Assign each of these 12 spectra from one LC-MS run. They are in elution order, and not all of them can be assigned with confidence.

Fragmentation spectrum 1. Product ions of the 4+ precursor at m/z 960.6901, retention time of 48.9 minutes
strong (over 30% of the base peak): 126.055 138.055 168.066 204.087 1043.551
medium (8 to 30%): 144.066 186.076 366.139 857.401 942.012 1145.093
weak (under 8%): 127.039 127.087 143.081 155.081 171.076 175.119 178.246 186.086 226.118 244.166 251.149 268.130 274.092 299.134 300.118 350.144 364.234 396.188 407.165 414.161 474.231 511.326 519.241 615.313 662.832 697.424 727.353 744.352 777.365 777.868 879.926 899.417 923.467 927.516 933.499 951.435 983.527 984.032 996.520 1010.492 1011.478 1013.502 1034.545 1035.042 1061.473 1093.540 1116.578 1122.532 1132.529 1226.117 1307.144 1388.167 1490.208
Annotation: 244.166 -> y_2 +PK, 511.326 -> y_5 +GPL, 697.424 -> y_7 +SV, 927.516 -> y_9 +TE, 251.149 -> b_2 +LH, 364.234 -> b_3 +I, 138.055 -> ox HexNAc fragment, 144.066 -> ox HexNAc fragment, 168.066 -> ox HexNAc-2H2O, 186.076 -> ox HexNAc-H2O, 204.087 -> ox HexNAc, 366.139 -> ox HexHexNAc, 942.012 -> Y0^2, 1043.551 -> Y1^2, 1116.578 -> Y1+Fuc^2, 1145.093 -> Y2^2, 1226.117 -> Y3^2, 1307.144 -> Y4^2, 1388.167 -> Y5^2, 127.087 -> internal GP-CO, 155.081 -> internal GP
Rank 1: LHINHNNLTESVGPLPK plus an N-glycan near 1956 Da; its composition is open, taking the precursor as the M+1 isotope peak
Conf.: high
Measured neutral mass: 3838.731 Da

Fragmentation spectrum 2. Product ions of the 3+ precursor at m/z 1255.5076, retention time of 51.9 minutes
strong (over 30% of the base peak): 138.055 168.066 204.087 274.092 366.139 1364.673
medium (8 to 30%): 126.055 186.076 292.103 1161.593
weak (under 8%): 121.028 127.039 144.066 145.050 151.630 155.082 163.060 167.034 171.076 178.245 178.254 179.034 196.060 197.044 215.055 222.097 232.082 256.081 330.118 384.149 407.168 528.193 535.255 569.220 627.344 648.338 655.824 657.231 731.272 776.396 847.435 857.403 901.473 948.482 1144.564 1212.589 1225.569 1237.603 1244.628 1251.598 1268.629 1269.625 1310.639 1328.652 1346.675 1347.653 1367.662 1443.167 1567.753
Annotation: 535.255 -> y_4, 648.338 -> y_5 +I, 776.396 -> y_6 +Q, 847.435 -> y_7 +A, 948.482 -> y_8 +T, 627.344 -> b_6, 138.055 -> ox HexNAc fragment, 144.066 -> ox HexNAc fragment, 168.066 -> ox HexNAc-2H2O, 186.076 -> ox HexNAc-H2O, 204.087 -> ox HexNAc, 274.092 -> ox NeuAc-H2O, 292.103 -> ox NeuAc, 366.139 -> ox HexHexNAc, 528.193 -> ox Hex2HexNAc, 657.231 -> ox HexHexNAcNeuAc, 1161.593 -> Y0, 1364.673 -> Y1, 1567.753 -> Y2
Rank 1: N[Glycan:HexNAc5Hex8NeuAc1]VTAQIC[Carbamidomethyl]IDK
Conf.: high
Molecular formula: C147H246N20O90S
Matched intensity: 83%
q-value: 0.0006
Source protein: Collagen alpha-1(VI) chain (COL6A1, P12109)
Measured neutral mass: 3763.501 Da

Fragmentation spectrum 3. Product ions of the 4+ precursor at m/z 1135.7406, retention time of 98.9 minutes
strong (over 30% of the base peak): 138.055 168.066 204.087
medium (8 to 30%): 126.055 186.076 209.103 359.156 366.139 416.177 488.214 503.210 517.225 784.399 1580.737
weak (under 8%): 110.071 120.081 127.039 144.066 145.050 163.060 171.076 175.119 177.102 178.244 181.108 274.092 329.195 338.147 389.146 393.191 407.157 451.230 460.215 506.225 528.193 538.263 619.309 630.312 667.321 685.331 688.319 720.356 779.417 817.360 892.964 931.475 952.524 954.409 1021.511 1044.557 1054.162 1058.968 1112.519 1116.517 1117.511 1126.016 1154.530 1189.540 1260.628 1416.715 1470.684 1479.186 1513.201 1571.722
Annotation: 175.119 -> y_1 +R, 393.191 -> y_3 +SM, 688.319 -> y_6 +SAH, 817.360 -> y_7 +E, 1154.530 -> y_10 +SLH, 209.103 -> b_2 +HA, 338.147 -> b_3 +E, 451.230 -> b_4 +L, 538.263 -> b_5 +S, 685.331 -> b_6 +F, 784.399 -> b_7 +V, 931.475 -> b_8 +F, 1044.557 -> b_9 +L, 1260.628 -> b_11 +TD, 1416.715 -> b_13 +GV, 667.321 -> b_6-H2O, 181.108 -> a_2, 138.055 -> ox HexNAc fragment, 144.066 -> ox HexNAc fragment, 168.066 -> ox HexNAc-2H2O, 186.076 -> ox HexNAc-H2O, 204.087 -> ox HexNAc, 366.139 -> ox HexHexNAc, 528.193 -> ox Hex2HexNAc, 1054.162 -> Y1^3, 1479.186 -> Y0^2, 1580.737 -> Y1^2, 110.071 -> immonium H, 120.081 -> immonium F
Rank 1: HAELSFVFLTDGVTGN[Glycan:HexNAc3Hex6]DSLHESAHSMR at M+1
Conf.: high
Molecular formula: C187H292N40O88S
Matched intensity: 68%
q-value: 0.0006
Source protein: Collagen alpha-2(VI) chain (COL6A2, P12110)
Measured neutral mass: 4538.933 Da (M+1 peak)

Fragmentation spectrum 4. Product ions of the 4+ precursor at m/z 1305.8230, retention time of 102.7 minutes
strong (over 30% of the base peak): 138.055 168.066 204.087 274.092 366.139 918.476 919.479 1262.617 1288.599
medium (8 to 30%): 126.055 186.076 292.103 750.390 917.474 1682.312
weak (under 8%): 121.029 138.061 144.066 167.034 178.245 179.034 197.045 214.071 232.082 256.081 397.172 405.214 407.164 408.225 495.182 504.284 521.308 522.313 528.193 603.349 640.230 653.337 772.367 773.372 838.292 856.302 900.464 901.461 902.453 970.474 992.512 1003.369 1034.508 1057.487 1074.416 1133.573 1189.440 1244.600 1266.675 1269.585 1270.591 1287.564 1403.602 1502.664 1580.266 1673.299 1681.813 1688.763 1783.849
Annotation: 653.337 -> y_6, 750.390 -> y_7 +P, 1057.487 -> y_9 +FC[Carbamidomethyl], 1403.602 -> y_13, 1502.664 -> y_14 +V, 1688.763 -> y_16 +SV, 405.214 -> b_3 +YIQ, 504.284 -> b_4 +V, 603.349 -> b_5 +V, 1783.849 -> y_17-H2O, 1270.591 -> y_23-NH3^2, 138.055 -> ox HexNAc fragment, 144.066 -> ox HexNAc fragment, 168.066 -> ox HexNAc-2H2O, 186.076 -> ox HexNAc-H2O, 204.087 -> ox HexNAc, 366.139 -> ox HexHexNAc, 528.193 -> ox Hex2HexNAc, 1580.266 -> Y0^2, 1681.813 -> Y1^2, 1682.312 -> Y1^2 M+1
Rank 1: YIQVVYLHNNNISVVGSSDFC[Carbamidomethyl]PPGHNTK with an N-glycan of about 2061 Da, composition not settled
Conf.: high
Measured neutral mass: 5219.263 Da

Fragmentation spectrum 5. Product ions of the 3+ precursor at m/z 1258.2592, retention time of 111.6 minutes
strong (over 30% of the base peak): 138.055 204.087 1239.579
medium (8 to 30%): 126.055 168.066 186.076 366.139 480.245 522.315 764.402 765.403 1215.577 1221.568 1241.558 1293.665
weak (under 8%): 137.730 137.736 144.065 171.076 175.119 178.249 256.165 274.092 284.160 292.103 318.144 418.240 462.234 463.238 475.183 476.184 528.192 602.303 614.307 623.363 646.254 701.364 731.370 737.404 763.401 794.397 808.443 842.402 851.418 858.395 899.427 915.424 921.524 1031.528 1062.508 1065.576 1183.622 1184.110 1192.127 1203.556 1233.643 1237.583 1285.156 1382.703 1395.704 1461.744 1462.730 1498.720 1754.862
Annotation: 175.119 -> y_1 +R, 522.315 -> y_4 +PHL, 623.363 -> y_5 +T, 737.404 -> y_6 +N, 808.443 -> y_7 +A, 921.524 -> y_8 +L, 1065.576 -> y_10 +GS, 1462.730 -> b_15, 701.364 -> b_7-H2O, 138.055 -> ox HexNAc fragment, 144.065 -> ox HexNAc fragment, 168.066 -> ox HexNAc-2H2O, 186.076 -> ox HexNAc-H2O, 204.087 -> ox HexNAc, 366.139 -> ox HexHexNAc, 528.192 -> ox Hex2HexNAc, 1192.127 -> Y0^2, 1293.665 -> Y1^2, 462.234 -> internal LSFN
Rank 1: LGLSFNSISAVDNGSLANTPHLR with an N-glycan of about 1388 Da, composition not settled, taking the precursor as the M+2 isotope peak
Conf.: high
Measured neutral mass: 3771.756 Da

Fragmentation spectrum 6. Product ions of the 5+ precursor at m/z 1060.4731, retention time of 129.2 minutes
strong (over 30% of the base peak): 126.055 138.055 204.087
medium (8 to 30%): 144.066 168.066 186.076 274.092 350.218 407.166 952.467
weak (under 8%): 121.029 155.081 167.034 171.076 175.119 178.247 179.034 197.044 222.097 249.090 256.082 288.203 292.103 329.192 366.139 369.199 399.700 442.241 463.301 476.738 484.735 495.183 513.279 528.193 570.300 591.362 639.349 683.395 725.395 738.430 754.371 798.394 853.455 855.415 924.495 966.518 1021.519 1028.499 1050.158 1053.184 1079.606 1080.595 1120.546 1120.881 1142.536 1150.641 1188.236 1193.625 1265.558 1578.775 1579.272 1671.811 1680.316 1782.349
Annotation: 175.119 -> y_1 +R, 288.203 -> y_2 +I, 639.349 -> y_5 +TSY, 754.371 -> y_6 +D, 350.218 -> b_3 +VIH, 463.301 -> b_4 +L, 591.362 -> b_5 +Q, 738.430 -> b_6 +F, 966.518 -> b_8 +NN, 1079.606 -> b_9 +I, 1150.641 -> b_10 +A, 138.055 -> ox HexNAc fragment, 144.066 -> ox HexNAc fragment, 168.066 -> ox HexNAc-2H2O, 186.076 -> ox HexNAc-H2O, 204.087 -> ox HexNAc, 274.092 -> ox NeuAc-H2O, 292.103 -> ox NeuAc, 366.139 -> ox HexHexNAc, 528.193 -> ox Hex2HexNAc, 1120.546 -> Y1^3, 1188.236 -> Y2^3, 1578.775 -> Y0^2, 1680.316 -> Y1^2, 1120.881 -> Y1^3 M+1, 1579.272 -> Y0^2 M+1
Rank 1: VIHLQFNNIASITDDTFC[Carbamidomethyl]KANDTSYIR plus an N-glycan near 2142 Da; its composition is open
Conf.: high
Measured neutral mass: 5297.329 Da

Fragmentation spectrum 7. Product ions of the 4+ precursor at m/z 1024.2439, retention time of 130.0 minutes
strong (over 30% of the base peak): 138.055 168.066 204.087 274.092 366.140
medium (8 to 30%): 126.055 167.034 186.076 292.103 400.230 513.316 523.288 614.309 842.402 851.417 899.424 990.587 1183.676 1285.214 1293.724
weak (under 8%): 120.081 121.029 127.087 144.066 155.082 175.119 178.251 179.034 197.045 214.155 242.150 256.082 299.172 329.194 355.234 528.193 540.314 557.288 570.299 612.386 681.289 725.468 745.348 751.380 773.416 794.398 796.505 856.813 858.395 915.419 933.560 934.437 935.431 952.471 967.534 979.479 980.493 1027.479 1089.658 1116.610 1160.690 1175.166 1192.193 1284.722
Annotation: 175.119 -> y_1 +R, 400.230 -> y_4 +PAG, 513.316 -> y_5 +L, 612.386 -> y_6 +V, 725.468 -> y_7 +L, 796.505 -> y_8 +A, 933.560 -> y_9 +H, 990.587 -> y_10 +G, 1089.658 -> y_11 +V, 1160.690 -> y_12 +A, 242.150 -> b_2 +QL, 355.234 -> b_3 +I, 540.314 -> b_5 +NA, 523.288 -> b_5-NH3, 214.155 -> a_2, 138.055 -> ox HexNAc fragment, 144.066 -> ox HexNAc fragment, 168.066 -> ox HexNAc-2H2O, 186.076 -> ox HexNAc-H2O, 204.087 -> ox HexNAc, 274.092 -> ox NeuAc-H2O, 292.103 -> ox NeuAc, 366.140 -> ox HexHexNAc, 528.193 -> ox Hex2HexNAc, 1192.193 -> Y0^2, 1293.724 -> Y1^2, 299.172 -> internal INA
Rank 1: QLINALQIN[Glycan:HexNAc3Hex5NeuAc1]NTAVGHALVLPAGR
Conf.: high
Molecular formula: C170H285N37O78
Matched intensity: 68%
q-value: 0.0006
Source protein: Collagen alpha-3(VI) chain (COL6A3, P12111)
Measured neutral mass: 4092.946 Da

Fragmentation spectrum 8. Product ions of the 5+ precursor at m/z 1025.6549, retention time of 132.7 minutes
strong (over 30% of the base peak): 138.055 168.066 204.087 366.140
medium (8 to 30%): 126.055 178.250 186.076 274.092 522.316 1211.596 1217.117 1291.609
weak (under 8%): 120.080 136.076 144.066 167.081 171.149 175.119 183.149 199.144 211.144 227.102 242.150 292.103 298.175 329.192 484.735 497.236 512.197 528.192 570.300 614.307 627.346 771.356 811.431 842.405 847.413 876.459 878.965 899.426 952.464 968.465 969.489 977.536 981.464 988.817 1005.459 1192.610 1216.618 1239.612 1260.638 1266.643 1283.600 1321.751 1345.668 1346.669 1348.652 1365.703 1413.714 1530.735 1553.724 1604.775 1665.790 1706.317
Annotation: 175.119 -> y_1 +R, 522.316 -> y_4 +PHL, 1266.643 -> y_11, 1413.714 -> y_12 +F, 1665.790 -> y_14 +HD, 1211.596 -> y_21^2, 1291.609 -> y_22^2 +C[Carbamidomethyl], 627.346 -> b_6, 497.236 -> b_5-NH3, 138.055 -> ox HexNAc fragment, 144.066 -> ox HexNAc fragment, 168.066 -> ox HexNAc-2H2O, 186.076 -> ox HexNAc-H2O, 204.087 -> ox HexNAc, 366.140 -> ox HexHexNAc, 512.197 -> ox HexHexNAcFuc, 528.192 -> ox Hex2HexNAc, 1604.775 -> Y0^2, 1706.317 -> Y1^2, 242.150 -> internal QI, 120.080 -> immonium F
Rank 1: INGTQIC[Carbamidomethyl]PNDLVAFHDFSSDLENVPHLR carrying about 1915 Da of N-glycan of unsettled composition, taking the precursor as the M+1 isotope peak
Conf.: high
Measured neutral mass: 5123.238 Da

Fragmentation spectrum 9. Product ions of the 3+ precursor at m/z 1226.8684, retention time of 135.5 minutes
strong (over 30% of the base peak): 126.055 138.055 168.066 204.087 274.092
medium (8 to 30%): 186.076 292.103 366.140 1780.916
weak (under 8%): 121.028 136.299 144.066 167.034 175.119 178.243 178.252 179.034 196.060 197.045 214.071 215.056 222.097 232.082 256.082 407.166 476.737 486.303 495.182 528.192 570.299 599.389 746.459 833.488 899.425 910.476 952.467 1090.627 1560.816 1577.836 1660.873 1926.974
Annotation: 175.119 -> y_1 +R, 486.303 -> y_4 +PTL, 599.389 -> y_5 +L, 746.459 -> y_6 +F, 833.488 -> y_7 +S, 1090.627 -> y_10 +GSL, 138.055 -> ox HexNAc fragment, 144.066 -> ox HexNAc fragment, 168.066 -> ox HexNAc-2H2O, 186.076 -> ox HexNAc-H2O, 204.087 -> ox HexNAc, 274.092 -> ox NeuAc-H2O, 292.103 -> ox NeuAc, 366.140 -> ox HexHexNAc, 528.192 -> ox Hex2HexNAc, 1577.836 -> Y0, 1780.916 -> Y1, 1926.974 -> Y1+Fuc
Rank 1: MIEN[Glycan:HexNAc5Hex4Fuc1NeuAc1]GSLSFLPTLR
Conf.: high
Molecular formula: C151H248N24O78S
Matched intensity: 79%
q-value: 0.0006
Source protein: Biglycan (BGN, P21810)
Measured neutral mass: 3677.583 Da

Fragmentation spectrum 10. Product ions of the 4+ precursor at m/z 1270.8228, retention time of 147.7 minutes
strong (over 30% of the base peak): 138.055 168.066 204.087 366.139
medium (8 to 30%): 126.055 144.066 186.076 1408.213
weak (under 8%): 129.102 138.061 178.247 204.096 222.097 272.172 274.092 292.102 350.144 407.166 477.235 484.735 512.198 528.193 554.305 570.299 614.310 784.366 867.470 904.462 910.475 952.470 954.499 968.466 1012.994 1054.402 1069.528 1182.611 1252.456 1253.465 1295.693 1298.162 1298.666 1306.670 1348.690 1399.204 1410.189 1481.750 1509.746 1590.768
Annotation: 477.235 -> y_4, 954.499 -> y_8, 1069.528 -> y_9 +D, 1182.611 -> y_10 +L, 1295.693 -> y_11 +I, 129.102 -> y_1-H2O, 138.055 -> ox HexNAc fragment, 144.066 -> ox HexNAc fragment, 168.066 -> ox HexNAc-2H2O, 186.076 -> ox HexNAc-H2O, 204.087 -> ox HexNAc, 274.092 -> ox NeuAc-H2O, 292.102 -> ox NeuAc, 366.139 -> ox HexHexNAc, 512.198 -> ox HexHexNAcFuc, 528.193 -> ox Hex2HexNAc, 1306.670 -> Y0^2, 1408.213 -> Y1^2, 1509.746 -> Y2^2, 1590.768 -> Y3^2
Rank 1: AFEN[Glycan:HexNAc6Hex5Fuc1NeuAc1]VTDLQWLILDHNLLENSK at M+2
Conf.: high
Molecular formula: C213H337N37O104
Matched intensity: 81%
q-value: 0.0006
Source protein: Lumican (LUM, P51884)
Measured neutral mass: 5079.262 Da (M+2 peak)

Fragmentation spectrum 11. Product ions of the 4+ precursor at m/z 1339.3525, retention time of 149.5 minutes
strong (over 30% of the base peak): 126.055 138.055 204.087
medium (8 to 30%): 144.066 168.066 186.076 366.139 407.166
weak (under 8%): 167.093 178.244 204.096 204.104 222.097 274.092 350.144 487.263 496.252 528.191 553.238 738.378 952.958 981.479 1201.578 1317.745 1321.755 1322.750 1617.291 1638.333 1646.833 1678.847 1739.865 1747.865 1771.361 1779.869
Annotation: none made
Rank 1: unknown
Measured neutral mass: 5353.381 Da

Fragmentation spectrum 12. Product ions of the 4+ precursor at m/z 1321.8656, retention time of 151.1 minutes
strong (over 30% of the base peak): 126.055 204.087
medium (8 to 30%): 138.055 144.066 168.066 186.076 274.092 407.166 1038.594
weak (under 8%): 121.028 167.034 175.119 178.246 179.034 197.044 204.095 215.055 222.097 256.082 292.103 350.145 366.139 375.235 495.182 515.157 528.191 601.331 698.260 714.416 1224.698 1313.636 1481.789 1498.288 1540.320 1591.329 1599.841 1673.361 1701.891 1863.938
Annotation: 175.119 -> y_1 +R, 375.235 -> y_3 +SL, 601.331 -> y_5 +PE, 714.416 -> y_6 +L, 1038.594 -> y_9 +PLN, 1224.698 -> y_11 +SV, 138.055 -> ox HexNAc fragment, 144.066 -> ox HexNAc fragment, 168.066 -> ox HexNAc-2H2O, 186.076 -> ox HexNAc-H2O, 204.087 -> ox HexNAc, 274.092 -> ox NeuAc-H2O, 292.103 -> ox NeuAc, 366.139 -> ox HexHexNAc, 528.191 -> ox Hex2HexNAc, 1498.288 -> Y0^2, 1599.841 -> Y1^2
Rank 1: LNNLTFLYLDHNALESVPLNLPESLR carrying about 2288 Da of N-glycan of unsettled composition, taking the precursor as the M+1 isotope peak
Conf.: high
Measured neutral mass: 5283.433 Da

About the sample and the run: Species: Homo sapiens. The sample: material: intervertebral disc; extract: 4M guanidine hydrochloride extract, tryptic peptides; fraction: high pH reversed-phase fraction 2. Enzymatic digestion was performed using trypsin. Which instrument and fragmentation? Orbitrap Fusion Lumos and HCD.